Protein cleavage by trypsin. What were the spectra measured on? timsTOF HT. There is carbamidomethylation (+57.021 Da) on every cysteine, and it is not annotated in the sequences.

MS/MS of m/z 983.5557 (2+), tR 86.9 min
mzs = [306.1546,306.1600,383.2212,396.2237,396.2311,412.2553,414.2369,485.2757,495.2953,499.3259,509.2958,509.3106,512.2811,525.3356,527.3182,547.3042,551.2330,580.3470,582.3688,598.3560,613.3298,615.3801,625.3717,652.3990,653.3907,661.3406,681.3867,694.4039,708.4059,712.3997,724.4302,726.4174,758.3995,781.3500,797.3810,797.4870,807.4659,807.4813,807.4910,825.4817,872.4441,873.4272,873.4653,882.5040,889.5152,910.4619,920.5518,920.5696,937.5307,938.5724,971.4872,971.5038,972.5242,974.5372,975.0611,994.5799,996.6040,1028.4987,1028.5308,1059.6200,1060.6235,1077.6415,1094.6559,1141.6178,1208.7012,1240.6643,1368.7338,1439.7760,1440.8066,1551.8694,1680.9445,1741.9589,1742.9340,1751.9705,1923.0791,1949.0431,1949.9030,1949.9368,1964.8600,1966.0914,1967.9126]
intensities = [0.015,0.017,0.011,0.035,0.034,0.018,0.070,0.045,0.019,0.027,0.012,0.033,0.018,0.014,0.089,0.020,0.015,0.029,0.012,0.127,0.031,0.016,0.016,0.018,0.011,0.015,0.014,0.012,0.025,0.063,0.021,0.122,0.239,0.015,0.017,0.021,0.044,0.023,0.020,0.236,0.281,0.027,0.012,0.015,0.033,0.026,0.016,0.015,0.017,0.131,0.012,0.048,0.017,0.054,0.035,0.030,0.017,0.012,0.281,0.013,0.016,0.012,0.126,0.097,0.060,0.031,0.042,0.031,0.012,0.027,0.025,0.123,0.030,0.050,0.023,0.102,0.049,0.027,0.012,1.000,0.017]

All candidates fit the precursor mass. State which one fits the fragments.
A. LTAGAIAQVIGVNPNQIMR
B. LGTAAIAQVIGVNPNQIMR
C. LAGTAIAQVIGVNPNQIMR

(A)

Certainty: 99%
Peak assignments: 1966.09 [parent], 1028.53 [y9], 872.44 [y7], 758.40 [y6], 825.48 [b9], 938.57 [b10], 598.36 [b7], 1094.66 [b12], 726.42 [b8], 1141.62 [y10], 527.32 [b6], 414.24 [b5], 1208.70 [b13], 974.54 [parent-H2O++], 1751.97 [y17], 971.50 [y8], 807.47 [b9-H2O], 1368.73 [y12], 396.22 [b5-H2O], 509.31 [b6-H2O], 1439.78 [y13], 1240.66 [y11], 580.35 [b7-H2O], 499.33 [a6], 708.41 [b8-H2O], 1680.94 [y16], 797.49 [a9], 547.30 [y4], 412.26 [int(IAQV)], 306.16 [y2], 920.55 [b10-H2O], 661.34 [y5], 1077.64 [b12-NH3]